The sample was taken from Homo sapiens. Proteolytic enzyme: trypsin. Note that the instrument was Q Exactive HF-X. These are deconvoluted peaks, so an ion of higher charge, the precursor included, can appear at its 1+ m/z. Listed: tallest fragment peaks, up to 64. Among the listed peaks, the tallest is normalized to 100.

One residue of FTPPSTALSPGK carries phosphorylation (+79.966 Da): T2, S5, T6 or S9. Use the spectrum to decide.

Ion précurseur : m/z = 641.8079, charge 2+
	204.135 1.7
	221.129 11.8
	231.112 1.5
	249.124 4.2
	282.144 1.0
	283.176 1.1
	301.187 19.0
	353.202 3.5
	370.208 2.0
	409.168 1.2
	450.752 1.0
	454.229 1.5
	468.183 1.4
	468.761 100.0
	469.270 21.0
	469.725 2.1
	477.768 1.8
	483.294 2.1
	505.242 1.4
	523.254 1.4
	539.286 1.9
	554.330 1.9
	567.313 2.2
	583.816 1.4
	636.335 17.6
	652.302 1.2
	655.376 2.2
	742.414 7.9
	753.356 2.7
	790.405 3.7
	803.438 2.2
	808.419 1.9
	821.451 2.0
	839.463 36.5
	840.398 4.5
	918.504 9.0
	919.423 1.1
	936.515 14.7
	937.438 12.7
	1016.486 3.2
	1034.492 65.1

y4 at 468.183 and y6 at 652.302 will fit S9 but will not fit T6. Placement on S9 fits y4 at 468.183, y6 at 652.302 and y7 at 753.356; placement on S5 does not. Evidence: y8 at 840.398, y9 at 937.438 and y10 at 1034.492. Fits S9. Does not fit T2. The modified site is S9, giving FTPPSTALS[Phospho]PGK.

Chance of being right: 0.99
Peak assignments:
y2	204.135
a2	221.129
b2-H2O	231.112
b2	249.124
internal PPS	282.144
y3-H2O	283.176
y3	301.187
y4-H3PO4	370.208
internal PPSTA	454.229
y4	468.183
y10-H3PO4(2+)	468.761
y5-H3PO4	483.294
y6-H3PO4	554.330
internal PPSTAL	567.313
y6	652.302
y7-H3PO4	655.376
y8-H3PO4	742.414
y7	753.356
y9-H3PO4	839.463
y8	840.398
y9-H2O	919.423
y10-H3PO4	936.515
y9	937.438
y10-H2O	1016.486
y10	1034.492